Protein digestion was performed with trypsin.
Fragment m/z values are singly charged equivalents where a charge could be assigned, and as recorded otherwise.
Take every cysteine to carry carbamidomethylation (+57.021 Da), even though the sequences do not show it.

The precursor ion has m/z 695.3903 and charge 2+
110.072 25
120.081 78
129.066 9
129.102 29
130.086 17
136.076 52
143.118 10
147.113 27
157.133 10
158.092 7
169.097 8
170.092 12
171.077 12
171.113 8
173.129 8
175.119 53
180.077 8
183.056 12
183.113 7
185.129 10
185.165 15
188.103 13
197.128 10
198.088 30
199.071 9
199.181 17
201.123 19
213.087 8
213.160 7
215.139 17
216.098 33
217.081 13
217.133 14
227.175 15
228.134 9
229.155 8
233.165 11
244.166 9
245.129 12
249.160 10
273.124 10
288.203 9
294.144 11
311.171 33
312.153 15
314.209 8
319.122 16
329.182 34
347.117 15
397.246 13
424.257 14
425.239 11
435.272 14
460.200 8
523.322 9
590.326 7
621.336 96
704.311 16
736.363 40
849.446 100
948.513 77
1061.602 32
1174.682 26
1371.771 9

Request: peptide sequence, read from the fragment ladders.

Charge 2+ and m/z 695.3903 put the neutral mass of the precursor at 1388.766 Da.

y series, read from the C-terminus, beginning at water plus a proton (19.018):
y1 175.119: +156.101 = R
y2 288.203: +113.084 = L/I
y3 435.272: +147.069 = F
y? 621.336: +186.064 = a gap, perhaps W, or A + D, or E + G
y? 736.363: +115.027 = D
y? 849.446: +113.083 = L/I
y? 948.513: +99.067 = V
y? 1061.602: +113.089 = L/I
y? 1174.682: +113.080 = L/I
Taking the last y ion from MH+ leaves 215.09 = a gap, perhaps N + T, or Q + S

b series (read from the N-terminus; start 1.007, a proton):
b2 216.098: +215.091 = a gap, perhaps N + T, or Q + S
b3 329.182: +113.084 = L/I

Result: [215.091 Da]LLVLD[186.064 Da]FLR, incomplete where a mass is shown. Any L could be I.

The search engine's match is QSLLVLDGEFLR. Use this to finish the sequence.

The gap of 215.091 is QS, calculated 215.091.
The gap of 186.064 is GE, calculated 186.064.
Calculated mass 1388.766 Da; observed 1388.766 Da.

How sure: very strong, 99%
Marked peaks: 175.12 y1, 288.20 y2, 435.27 y3, 621.34 y5, 736.36 y6, 849.45 y7, 948.51 y8, 1061.60 y9, 1174.68 y10, 216.10 b2, 329.18 b3, 158.09 y1-NH3, 198.09 b2-H2O, 199.07 b2-NH3, 311.17 b3-H2O, 312.15 b3-NH3, 424.26 b4-H2O, 425.24 b4-NH3, 523.32 b5-H2O, 188.10 a2, 173.13 internal SL-CO, 183.11 internal SL-H2O, 185.17 internal LV-CO, 199.18 internal LL-CO, 201.12 internal SL, 213.16 internal LV, 227.18 internal LL, 314.21 internal SLL, 120.08 imm F